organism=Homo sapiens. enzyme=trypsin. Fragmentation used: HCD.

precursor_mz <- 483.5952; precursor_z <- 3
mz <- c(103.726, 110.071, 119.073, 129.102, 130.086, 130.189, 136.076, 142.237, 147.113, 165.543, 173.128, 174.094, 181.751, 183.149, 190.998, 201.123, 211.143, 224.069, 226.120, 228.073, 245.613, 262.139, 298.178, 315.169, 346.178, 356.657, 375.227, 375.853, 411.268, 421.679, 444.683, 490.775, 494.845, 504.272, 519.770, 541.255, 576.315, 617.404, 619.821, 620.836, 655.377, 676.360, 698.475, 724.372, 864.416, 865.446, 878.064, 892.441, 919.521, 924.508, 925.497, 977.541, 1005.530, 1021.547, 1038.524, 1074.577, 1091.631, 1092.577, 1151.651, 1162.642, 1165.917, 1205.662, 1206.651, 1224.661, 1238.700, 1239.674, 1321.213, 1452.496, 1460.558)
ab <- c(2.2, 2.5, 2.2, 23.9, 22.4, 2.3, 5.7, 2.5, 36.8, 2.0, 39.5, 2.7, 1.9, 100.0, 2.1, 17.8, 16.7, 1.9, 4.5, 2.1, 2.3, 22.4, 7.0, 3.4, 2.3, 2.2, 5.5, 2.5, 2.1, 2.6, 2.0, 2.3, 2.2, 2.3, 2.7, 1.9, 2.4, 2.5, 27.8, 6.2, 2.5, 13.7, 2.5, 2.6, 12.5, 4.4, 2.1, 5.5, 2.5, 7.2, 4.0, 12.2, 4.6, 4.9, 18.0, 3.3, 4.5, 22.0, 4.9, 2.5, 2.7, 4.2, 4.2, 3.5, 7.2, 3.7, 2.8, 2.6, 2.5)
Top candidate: PISINYRTEIDK [0.99]
Error: -2.3 ppm
Protein: Fibronectin (FN1, P02751)
Taxon: Homo sapiens
Observed mass: 1447.764 Da
Labelled peaks: y1 = 147.113 | y2 = 262.139 | y3 = 375.227 | y4 = 504.272 | y8 = 1038.524 | y8^2 = 519.770 | y9^2 = 576.315 | y10^2 = 619.821 | y11^2 = 676.360 | b2 = 211.143 | b3 = 298.178 | b4 = 411.268 | b9 = 1074.577 | y1-H2O = 129.102 | y1-NH3 = 130.086 | a2 = 183.149 | IS-CO internal = 173.128 | IS internal = 201.123 | SIN internal = 315.169 | immonium Y = 136.076